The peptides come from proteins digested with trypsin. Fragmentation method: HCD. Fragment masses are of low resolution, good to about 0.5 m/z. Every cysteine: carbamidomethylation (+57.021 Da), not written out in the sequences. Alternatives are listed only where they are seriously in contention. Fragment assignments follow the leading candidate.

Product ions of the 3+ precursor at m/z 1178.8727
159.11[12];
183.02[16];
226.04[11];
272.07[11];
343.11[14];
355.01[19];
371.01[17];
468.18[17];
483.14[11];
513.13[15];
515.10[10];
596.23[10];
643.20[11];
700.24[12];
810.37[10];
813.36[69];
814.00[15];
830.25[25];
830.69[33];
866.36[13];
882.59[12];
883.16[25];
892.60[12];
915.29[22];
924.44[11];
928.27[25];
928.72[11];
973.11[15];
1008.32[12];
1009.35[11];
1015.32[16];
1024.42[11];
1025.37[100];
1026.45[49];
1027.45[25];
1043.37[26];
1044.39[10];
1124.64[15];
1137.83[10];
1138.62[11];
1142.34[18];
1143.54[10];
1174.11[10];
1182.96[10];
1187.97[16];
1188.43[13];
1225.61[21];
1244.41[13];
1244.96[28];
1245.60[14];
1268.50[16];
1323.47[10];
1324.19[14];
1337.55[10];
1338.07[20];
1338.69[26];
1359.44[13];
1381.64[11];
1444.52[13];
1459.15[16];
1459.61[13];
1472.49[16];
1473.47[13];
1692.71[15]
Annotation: 272.07 [y2], 483.14 [y4], 513.13 [y9²⁺ or b9-H2O²⁺], 643.20 [y5], 700.24 [y6], 813.36 [y7], 915.29 [b7], 928.27 [y8], 1015.32 [a9], 1025.37 [y9], 1026.45 [y9 isotope], 1043.37 [b9], 1044.39 [b9 isotope], 1138.62 [y10], 1142.34 [b10], 1187.97 [y21-H2O²⁺], 1225.61 [y11], 1338.69 [y12], 1359.44 [b12], 1444.52 [a13], 1472.49 [b13], 1473.47 [b13 isotope], 1692.71 [y15]
Possible sequences:
* HQCTCIDGAVGCIPLCPQELSLPN(+0.98)LGCPNPR, 0.98
Modified residues: deamidation on N24; Elemental formula: C146H236N44O48S5; Precursor mass error: -0.6 ppm; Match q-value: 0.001; Order not fixed by the main ion series: H1-D7, G8-A9, G11-C12, P14-C16, P17-E19, P28-N29, P30-R31